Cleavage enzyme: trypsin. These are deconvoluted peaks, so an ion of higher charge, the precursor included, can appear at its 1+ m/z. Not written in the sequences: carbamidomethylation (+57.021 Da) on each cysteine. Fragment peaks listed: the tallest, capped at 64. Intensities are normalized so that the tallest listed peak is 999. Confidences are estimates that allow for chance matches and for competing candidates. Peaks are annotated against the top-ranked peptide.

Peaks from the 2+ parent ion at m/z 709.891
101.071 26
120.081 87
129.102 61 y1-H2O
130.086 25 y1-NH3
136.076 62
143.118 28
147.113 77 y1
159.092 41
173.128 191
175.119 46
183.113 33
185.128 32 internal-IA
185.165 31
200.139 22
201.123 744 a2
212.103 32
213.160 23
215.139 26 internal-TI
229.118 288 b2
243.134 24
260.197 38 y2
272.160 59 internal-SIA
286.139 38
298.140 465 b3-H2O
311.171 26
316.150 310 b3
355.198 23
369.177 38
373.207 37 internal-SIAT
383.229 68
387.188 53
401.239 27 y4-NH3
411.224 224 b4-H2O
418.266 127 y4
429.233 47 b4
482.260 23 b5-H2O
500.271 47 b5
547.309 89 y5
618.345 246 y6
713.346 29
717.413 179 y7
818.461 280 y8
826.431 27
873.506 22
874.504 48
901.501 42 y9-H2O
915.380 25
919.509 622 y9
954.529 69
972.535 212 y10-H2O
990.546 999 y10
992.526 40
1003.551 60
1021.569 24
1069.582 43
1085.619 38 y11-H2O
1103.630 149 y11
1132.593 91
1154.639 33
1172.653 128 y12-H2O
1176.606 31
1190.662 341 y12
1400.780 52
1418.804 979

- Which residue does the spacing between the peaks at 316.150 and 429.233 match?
  The gap amounts to 113.083; the matching residue is leucine or isoleucine (L/I) at residue mass 113.084.

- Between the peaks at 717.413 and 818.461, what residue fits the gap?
  Observed difference: 101.048. Matching residue: threonine (T). Residue mass: 101.048.

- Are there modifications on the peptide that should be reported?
  The answer is no.

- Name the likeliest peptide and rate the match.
  DISIATTVAEGTIK (firm)

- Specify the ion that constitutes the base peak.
  That peak, m/z 990.546, is y10: the last 10 residues (ATTVAEGTIK), charge 1+.